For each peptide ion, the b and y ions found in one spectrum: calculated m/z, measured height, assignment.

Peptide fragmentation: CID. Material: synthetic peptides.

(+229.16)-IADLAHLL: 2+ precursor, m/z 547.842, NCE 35
245.186 / 2% <y2>
382.245 / 4% <y3>
425.753 / 100% <b6++>
482.295 / 63% <b7++>
529.318 / 13% <b3>
566.366 / 6% <y5>
642.402 / 3% <b4>
713.440 / 35% <b5>
850.498 / 5% <b6>

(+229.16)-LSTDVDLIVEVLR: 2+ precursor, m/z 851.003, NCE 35
288.203 / 1% <y2>
343.254 / 15% <b1>
387.271 / 12% <y3>
430.286 / 8% <b2>
516.314 / 4% <y4>
531.334 / 8% <b3>
615.382 / 10% <y5>
636.364 / 3% <y11++>
646.361 / 74% <b4>
728.466 / 5% <y6>
745.429 / 12% <b5>
841.551 / 100% <y7>
860.456 / 59% <b6>
956.578 / 15% <y8>
973.540 / 32% <b7>
1055.646 / 61% <y9>
1086.624 / 24% <b8>
1170.673 / 12% <y10>
1185.693 / 12% <b9>
1271.721 / 12% <y11>
1314.735 / 18% <b10>
1358.753 / 43% <y12>
1413.804 / 9% <b11>
1526.888 / 10% <b12>

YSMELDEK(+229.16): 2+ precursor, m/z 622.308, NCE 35
251.103 / 3% <b2>
367.218 / 1% <y4++>
376.276 / 67% <y1>
382.143 / 3% <b3>
431.740 / 1% <y5++>
497.260 / 43% <y6++>
505.318 / 100% <y2>
511.186 / 24% <b4>
540.776 / 4% <y7++>
733.429 / 75% <y4>
739.297 / 19% <b6>
862.472 / 34% <y5>
868.339 / 14% <b7>
993.512 / 9% <y6>
1080.544 / 2% <y7>

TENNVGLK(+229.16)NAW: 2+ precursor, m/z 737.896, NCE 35
231.098 / 2% <b2>
276.134 / 2% <y2>
345.140 / 4% <b3>
390.177 / 7% <y3>
459.183 / 8% <b4>
543.311 / 5% <b8++>
558.252 / 36% <b5>
565.830 / 4% <y8++>
600.333 / 19% <b9++>
615.273 / 8% <b6>
622.851 / 25% <y9++>
635.851 / 96% <b10++>
687.372 / 12% <y10++>
728.357 / 44% <b7>
747.435 / 32% <y4>
860.519 / 15% <y5>
917.541 / 100% <y6>
1016.609 / 14% <y7>
1085.615 / 23% <b8>
1130.652 / 5% <y8>
1199.658 / 3% <b9>
1244.695 / 5% <y9>
1270.695 / 2% <b10>

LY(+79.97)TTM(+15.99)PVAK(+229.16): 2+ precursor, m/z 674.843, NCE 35
357.121 / 6% <b2>
376.276 / 20% <y1>
446.262 / 1% <y6++>
447.313 / 15% <y2>
458.169 / 5% <b3>
546.381 / 3% <y3>
559.216 / 4% <b4>
618.301 / 6% <y8++>
643.434 / 100% <y4>
706.252 / 18% <b5>
790.469 / 5% <y5>
891.517 / 2% <y6>
902.373 / 2% <b7>
973.410 / 4% <b8>
992.565 / 2% <y7>

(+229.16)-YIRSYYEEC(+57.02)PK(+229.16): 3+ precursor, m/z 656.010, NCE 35
188.642 / 1% <y1++>
237.168 / 2% <y2++>
317.183 / 1% <y3++>
331.713 / 1% <b3++>
375.229 / 4% <b4++>
376.276 / 24% <y1>
393.234 / 4% <b1>
456.761 / 4% <b5++>
473.328 / 60% <y2>
506.318 / 5% <b2>
527.757 / 4% <y6++>
538.292 / 9% <b6++>
602.814 / 57% <b7++>
609.289 / 2% <y7++>
633.359 / 100% <y3>
667.335 / 22% <b8++>
730.856 / 3% <y9++>
747.350 / 33% <b9++>
749.451 / 2% <b4>
762.402 / 15% <y4>
787.398 / 12% <y10++>
795.877 / 6% <b10++>
891.444 / 4% <y5>
912.514 / 4% <b5>
1054.508 / 4% <y6>
1075.577 / 2% <b6>
1204.620 / 2% <b7>
1217.571 / 2% <y7>
1304.603 / 1% <y8>
1333.663 / 2% <b8>

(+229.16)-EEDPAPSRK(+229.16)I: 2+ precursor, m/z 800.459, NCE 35
359.213 / 2% <b1>
415.276 / 2% <y5++>
488.255 / 5% <b2>
489.360 / 3% <y2>
499.321 / 70% <y7++>
556.835 / 2% <y8++>
603.282 / 100% <b3>
621.356 / 4% <y9++>
734.912 / 3% <b9++>
771.372 / 3% <b5>
829.546 / 4% <y5>
997.636 / 100% <y7>
1112.662 / 3% <y8>

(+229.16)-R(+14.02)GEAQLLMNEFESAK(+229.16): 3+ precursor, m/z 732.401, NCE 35
229.158 / 2% <b2++>
329.198 / 3% <b4++>
376.276 / 33% <y1>
393.227 / 10% <b5++>
400.287 / 2% <b1>
447.313 / 29% <y2>
449.769 / 28% <b6++>
457.308 / 3% <b2>
470.253 / 3% <y6++>
506.311 / 44% <b7++>
527.274 / 1% <y7++>
534.345 / 63% <y3>
571.831 / 26% <b8++>
586.351 / 11% <b3>
592.795 / 9% <y8++>
628.853 / 25% <b9++>
649.337 / 3% <y9++>
657.388 / 8% <b4>
663.387 / 64% <y4>
693.374 / 79% <b10++>
705.879 / 49% <y10++>
766.908 / 52% <b11++>
769.908 / 3% <y11++>
785.447 / 15% <b5>
805.427 / 6% <y12++>
810.456 / 49% <y5>
831.430 / 100% <b12++>
869.948 / 2% <y13++>
874.946 / 34% <b13++>
898.531 / 14% <b6>
910.464 / 25% <b14++>
939.498 / 14% <y6>
1011.615 / 35% <b7>
1053.541 / 18% <y7>
1142.655 / 9% <b8>
1184.582 / 7% <y8>
1256.698 / 3% <b9>
1297.666 / 2% <y9>
1385.741 / 4% <b10>

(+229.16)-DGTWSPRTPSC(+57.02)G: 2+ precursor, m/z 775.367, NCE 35
236.070 / 6% <y2>
323.102 / 3% <y3>
345.197 / 80% <b1>
402.219 / 14% <b2>
420.155 / 23% <y4>
503.266 / 31% <b3>
515.269 / 17% <b7++>
521.202 / 14% <y5>
524.237 / 9% <y9++>
565.793 / 20% <b8++>
574.761 / 3% <y10++>
603.272 / 9% <y11++>
614.320 / 3% <b9++>
657.836 / 63% <b10++>
677.304 / 11% <y6>
689.346 / 97% <b4>
737.851 / 60% <b11++>
776.378 / 6% <b5>
861.388 / 46% <y8>
873.430 / 6% <b6>
1029.531 / 9% <b7>
1047.468 / 40% <y9>
1130.579 / 9% <b8>
1148.515 / 11% <y10>
1205.537 / 100% <y11>

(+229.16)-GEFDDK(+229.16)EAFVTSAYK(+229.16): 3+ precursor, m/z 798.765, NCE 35
287.192 / 3% <b1>
376.276 / 32% <y1>
416.234 / 15% <b2>
539.339 / 47% <y2>
558.319 / 3% <y8++>
563.303 / 8% <b3>
575.811 / 12% <b6++>
610.376 / 29% <y3>
640.332 / 65% <b7++>
675.851 / 52% <b8++>
678.330 / 76% <b4>
697.408 / 53% <y4>
749.385 / 100% <b9++>
801.469 / 13% <y10++>
849.443 / 47% <b11++>
858.982 / 97% <y11++>
892.959 / 27% <b12++>
897.524 / 35% <y6>
916.496 / 11% <y12++>
928.478 / 49% <b13++>
990.030 / 25% <y13++>
1010.009 / 19% <b14++>
1044.593 / 23% <y7>
1054.551 / 7% <y14++>
1115.630 / 25% <y8>
1244.672 / 8% <y9>
1350.694 / 4% <b8>
1497.763 / 1% <b9>

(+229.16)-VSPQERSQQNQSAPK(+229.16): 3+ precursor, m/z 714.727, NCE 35
237.168 / 2% <y2++>
272.686 / 3% <y3++>
316.202 / 3% <y4++>
329.239 / 31% <b1>
376.276 / 19% <y1>
416.271 / 25% <b2>
437.253 / 2% <y6++>
463.766 / 14% <b6++>
473.328 / 100% <y2>
501.283 / 2% <y7++>
507.283 / 7% <b7++>
513.323 / 5% <b3>
544.366 / 22% <y3>
571.312 / 7% <b8++>
608.828 / 10% <y9++>
631.398 / 39% <y4>
635.341 / 20% <b9++>
641.382 / 19% <b4>
686.878 / 49% <y10++>
692.363 / 85% <b10++>
751.400 / 7% <y11++>
756.392 / 34% <b11++>
759.456 / 10% <y5>
770.425 / 25% <b5>
799.908 / 44% <b12++>
815.429 / 5% <y12++>
835.426 / 64% <b13++>
863.955 / 73% <y13++>
873.499 / 8% <y6>
883.953 / 3% <b14++>
907.471 / 69% <y14++>
926.526 / 3% <b6>
1001.558 / 3% <y7>
1129.616 / 2% <y8>
1141.616 / 3% <b8>
1216.648 / 7% <y9>
1269.675 / 2% <b9>
1598.808 / 2% <b12>
1669.846 / 8% <b13>